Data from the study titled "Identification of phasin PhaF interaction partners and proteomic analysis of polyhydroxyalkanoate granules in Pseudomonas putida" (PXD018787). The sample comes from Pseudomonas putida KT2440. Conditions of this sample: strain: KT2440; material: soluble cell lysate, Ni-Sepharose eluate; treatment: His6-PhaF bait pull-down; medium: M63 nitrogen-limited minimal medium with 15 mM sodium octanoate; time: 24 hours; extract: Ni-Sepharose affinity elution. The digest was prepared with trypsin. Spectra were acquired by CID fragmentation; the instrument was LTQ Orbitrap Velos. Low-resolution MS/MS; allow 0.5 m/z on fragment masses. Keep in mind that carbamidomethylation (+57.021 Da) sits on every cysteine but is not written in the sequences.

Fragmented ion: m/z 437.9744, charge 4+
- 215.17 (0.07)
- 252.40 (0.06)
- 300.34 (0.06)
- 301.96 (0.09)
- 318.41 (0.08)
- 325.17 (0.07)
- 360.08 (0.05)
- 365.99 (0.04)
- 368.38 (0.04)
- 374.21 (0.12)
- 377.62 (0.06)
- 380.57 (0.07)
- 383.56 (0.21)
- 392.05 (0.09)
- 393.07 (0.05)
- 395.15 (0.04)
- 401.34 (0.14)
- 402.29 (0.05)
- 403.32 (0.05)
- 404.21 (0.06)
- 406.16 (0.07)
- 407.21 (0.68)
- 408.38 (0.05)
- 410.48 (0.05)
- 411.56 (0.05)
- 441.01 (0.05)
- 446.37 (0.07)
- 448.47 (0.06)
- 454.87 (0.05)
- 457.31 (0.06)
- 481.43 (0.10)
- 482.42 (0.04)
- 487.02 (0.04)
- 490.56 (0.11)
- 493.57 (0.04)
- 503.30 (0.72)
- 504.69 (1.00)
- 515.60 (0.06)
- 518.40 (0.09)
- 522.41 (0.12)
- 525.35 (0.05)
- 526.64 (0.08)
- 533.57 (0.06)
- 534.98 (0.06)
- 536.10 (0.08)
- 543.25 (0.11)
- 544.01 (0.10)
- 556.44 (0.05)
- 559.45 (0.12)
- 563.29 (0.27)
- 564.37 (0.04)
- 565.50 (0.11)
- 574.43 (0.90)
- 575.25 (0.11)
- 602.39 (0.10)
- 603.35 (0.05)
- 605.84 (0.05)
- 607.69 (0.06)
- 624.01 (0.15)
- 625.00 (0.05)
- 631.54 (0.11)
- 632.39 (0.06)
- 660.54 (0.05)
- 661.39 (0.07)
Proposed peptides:
1. KNTEKEGSSWVGGIEK | highly likely
Mods: none
Molecular formula: C75H121N21O27
Error: -3.2 ppm
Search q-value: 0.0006
Taxon: Pseudomonas putida
Neutral mass: 1747.868 Da
What each peak is: 574.43 [b10²⁺], 503.30 [y5], 624.01 [b11²⁺], 602.39 [y6], 481.43 [b9²⁺], 446.37 [y4], 603.35 [y6+i]